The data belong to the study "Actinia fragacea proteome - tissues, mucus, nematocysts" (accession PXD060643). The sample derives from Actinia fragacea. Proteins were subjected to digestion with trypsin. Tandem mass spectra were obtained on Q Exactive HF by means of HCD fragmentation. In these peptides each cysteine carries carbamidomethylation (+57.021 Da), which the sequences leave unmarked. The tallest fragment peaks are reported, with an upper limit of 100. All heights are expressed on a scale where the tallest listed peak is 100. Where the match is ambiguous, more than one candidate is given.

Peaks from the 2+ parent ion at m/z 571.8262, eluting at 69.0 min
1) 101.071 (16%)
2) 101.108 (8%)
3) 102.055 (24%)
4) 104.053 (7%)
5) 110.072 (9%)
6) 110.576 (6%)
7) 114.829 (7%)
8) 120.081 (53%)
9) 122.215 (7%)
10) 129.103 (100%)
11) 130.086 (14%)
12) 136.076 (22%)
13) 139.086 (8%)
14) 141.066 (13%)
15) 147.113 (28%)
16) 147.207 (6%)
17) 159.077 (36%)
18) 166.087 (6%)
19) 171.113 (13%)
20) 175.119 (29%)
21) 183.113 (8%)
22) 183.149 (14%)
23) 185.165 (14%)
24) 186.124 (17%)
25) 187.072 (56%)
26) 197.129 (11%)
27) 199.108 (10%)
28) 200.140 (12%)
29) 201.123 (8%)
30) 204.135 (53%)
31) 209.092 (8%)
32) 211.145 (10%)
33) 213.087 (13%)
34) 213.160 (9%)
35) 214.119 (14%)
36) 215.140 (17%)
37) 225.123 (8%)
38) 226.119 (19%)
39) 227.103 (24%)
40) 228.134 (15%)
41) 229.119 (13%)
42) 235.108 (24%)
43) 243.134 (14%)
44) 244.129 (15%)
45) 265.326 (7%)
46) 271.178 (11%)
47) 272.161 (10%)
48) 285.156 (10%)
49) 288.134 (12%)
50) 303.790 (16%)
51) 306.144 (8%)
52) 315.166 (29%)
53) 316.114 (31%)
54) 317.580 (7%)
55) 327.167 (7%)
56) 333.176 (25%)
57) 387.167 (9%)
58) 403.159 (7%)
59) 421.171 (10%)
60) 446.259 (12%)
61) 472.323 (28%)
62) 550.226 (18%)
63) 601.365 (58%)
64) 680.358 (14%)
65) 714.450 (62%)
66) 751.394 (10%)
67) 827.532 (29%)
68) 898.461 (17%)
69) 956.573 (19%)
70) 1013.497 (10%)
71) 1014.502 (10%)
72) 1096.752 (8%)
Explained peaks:
ion	m/z
imm(E)	102.055
a2	159.077
y1	175.119
b2	187.072
y2-NH3	271.178
b3	316.114
y4	472.323
y5	601.365
y6	714.450
y7	827.532
y8	956.573
Proposed sequence: GEELLEAILR
Certainty: near certain, 99%
Elemental formula: C50H87N13O17
Monoisotopic mass: 1141.6343 Da
Precursor error: +3.1 ppm
Matched intensity: 29%
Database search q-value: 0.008
Protein match: Uncharacterized protein LOC116292502 (LOC116292502, A0A6P8HH17)
Protein positions: 493-502
Measured neutral mass: 1141.638 Da